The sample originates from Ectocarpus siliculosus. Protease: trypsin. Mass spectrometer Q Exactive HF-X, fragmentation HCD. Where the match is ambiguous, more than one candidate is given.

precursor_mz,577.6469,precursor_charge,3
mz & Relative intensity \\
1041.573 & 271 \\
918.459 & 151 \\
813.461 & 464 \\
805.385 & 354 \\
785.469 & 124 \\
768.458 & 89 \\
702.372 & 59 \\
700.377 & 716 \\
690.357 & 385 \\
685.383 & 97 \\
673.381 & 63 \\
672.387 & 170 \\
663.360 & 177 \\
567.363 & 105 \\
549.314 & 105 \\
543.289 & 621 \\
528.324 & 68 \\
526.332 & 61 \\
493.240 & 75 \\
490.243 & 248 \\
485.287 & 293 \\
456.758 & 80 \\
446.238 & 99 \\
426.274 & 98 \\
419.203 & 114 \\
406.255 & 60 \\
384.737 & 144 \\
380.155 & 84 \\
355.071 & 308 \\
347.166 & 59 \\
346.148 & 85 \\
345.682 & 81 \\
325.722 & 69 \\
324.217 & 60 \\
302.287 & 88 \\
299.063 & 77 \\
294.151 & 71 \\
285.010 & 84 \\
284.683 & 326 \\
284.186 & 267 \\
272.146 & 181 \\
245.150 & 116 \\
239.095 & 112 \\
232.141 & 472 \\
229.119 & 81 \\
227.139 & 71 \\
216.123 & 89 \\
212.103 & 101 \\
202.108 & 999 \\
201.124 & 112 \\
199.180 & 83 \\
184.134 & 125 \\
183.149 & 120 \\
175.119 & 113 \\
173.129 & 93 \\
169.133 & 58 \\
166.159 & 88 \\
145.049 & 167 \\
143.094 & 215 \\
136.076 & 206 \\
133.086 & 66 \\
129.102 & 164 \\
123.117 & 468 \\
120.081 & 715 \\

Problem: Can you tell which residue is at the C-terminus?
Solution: Arginine, written R.

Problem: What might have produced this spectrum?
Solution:
#1 RFDAPLLLDFPVDGR	confident, 99%

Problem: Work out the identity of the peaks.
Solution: 120.081 (F immonium), 175.119 (y1), 201.124 (LD-CO internal), 229.119 (LD internal), 232.141 (y2), 272.146 (y5^2), 294.151 (b5^2), 345.682 (y6^2), 347.166 (y3), 419.203 (b3), 446.238 (y4), 490.243 (b4), 543.289 (y5), 690.357 (y6), 700.377 (b6), 785.469 (a7), 805.385 (y7), 813.461 (b7), 918.459 (y8), 1041.573 (b9)

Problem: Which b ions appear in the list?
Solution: b3, b4, b5, b6, b7 and b9.

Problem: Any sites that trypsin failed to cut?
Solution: Yes, 1; the enzyme did not cut after R1.